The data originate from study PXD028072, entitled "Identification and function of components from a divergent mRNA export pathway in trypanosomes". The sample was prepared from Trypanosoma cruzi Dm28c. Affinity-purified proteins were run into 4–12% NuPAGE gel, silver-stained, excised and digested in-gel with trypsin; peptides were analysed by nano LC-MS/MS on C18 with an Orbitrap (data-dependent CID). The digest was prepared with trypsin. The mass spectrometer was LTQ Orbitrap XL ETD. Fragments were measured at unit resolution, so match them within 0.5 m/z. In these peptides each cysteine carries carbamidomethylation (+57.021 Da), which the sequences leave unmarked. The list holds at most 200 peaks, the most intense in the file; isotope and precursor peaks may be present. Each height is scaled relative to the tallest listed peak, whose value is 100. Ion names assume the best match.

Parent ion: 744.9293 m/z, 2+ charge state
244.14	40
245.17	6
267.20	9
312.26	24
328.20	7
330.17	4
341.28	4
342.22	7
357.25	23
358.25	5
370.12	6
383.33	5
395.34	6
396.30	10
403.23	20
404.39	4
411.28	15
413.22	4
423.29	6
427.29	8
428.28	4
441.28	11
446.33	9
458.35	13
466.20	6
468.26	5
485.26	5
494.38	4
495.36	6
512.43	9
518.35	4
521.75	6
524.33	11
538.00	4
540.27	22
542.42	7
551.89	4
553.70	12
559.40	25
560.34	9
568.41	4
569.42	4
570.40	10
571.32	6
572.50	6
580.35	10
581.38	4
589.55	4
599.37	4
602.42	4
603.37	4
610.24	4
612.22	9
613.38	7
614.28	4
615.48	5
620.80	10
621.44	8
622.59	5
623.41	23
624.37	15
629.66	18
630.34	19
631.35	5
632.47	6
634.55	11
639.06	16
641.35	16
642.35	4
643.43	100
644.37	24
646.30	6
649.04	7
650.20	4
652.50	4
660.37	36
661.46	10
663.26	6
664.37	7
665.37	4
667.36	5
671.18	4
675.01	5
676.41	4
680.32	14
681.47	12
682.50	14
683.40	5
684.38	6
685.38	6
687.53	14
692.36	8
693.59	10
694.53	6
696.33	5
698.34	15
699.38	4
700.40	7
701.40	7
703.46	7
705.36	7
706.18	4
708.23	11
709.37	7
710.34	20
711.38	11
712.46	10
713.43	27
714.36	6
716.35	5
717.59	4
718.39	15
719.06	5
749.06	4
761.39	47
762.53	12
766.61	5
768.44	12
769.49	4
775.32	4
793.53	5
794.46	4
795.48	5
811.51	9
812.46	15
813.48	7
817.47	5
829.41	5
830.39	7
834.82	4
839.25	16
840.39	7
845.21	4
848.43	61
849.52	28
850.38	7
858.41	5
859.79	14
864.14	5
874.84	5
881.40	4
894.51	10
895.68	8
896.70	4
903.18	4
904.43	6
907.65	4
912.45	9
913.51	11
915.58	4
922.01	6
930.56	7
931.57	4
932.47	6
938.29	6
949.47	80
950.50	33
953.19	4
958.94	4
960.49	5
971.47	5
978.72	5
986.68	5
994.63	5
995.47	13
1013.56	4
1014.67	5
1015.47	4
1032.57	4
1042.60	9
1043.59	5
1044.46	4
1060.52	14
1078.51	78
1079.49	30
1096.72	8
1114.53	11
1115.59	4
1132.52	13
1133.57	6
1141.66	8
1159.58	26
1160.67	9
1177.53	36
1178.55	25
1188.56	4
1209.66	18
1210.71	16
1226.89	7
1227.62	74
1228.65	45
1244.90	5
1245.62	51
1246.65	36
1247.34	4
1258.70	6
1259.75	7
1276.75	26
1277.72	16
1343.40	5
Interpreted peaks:
- 244.14: y2 +PK
- 357.25: y3 +L
- 458.35: y4 +T
- 559.40: y5 +T
- 660.37: y6 +T
- 761.39: y7 +T
- 848.43: y8 +S
- 949.47: y9 +T
- 1078.51: y10 +E
- 1177.53: y11 +V
- 1276.75: y12 +V
- 639.06: y12++
- 312.26: b3 +VLV
- 411.28: b4 +V
- 540.27: b5 +E
- 641.35: b6 +T
- 829.41: b8 +ST
- 930.56: b9 +T
- 1132.52: b11 +TT
- 1245.62: b12 +L
- 830.39: y8-H2O
- 932.47: y9-NH3
- 1060.52: y10-H2O
- 1159.58: y11-H2O
- 623.41: b6-H2O
- 710.34: b7-H2O
- 811.51: b8-H2O
- 912.45: b9-H2O
- 1013.56: b10-H2O
- 1114.53: b11-H2O
- 1227.62: b12-H2O
- 358.25: y3 M+1
- 560.34: y5 M+1
- 661.46: y6 M+1
- 711.38: b7-H2O M+1
- 762.53: y7 M+1
- 849.52: y8 M+1
- 931.57: b9 M+1
- 950.50: y9 M+1
- 1079.49: y10 M+1
- 1115.59: b11-H2O M+1
- 1133.57: b11 M+1
- 1160.67: y11-H2O M+1
- 1178.55: y11 M+1
- 1228.65: b12-H2O M+1
- 1246.65: b12 M+1
- 1277.72: y12 M+1
Sequence: VLVVETSTTTTLPK [almost certain]
Mods: none
Monoisotopic mass: 1487.8447 Da
Precursor mass error: -0.4 ppm
Explained intensity: 48%
Cleavages seen: 11 of 13
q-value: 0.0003
Source protein: Putative RNA-binding protein (C3747_284g156c, A0A2V2UW95)
Location: 67-80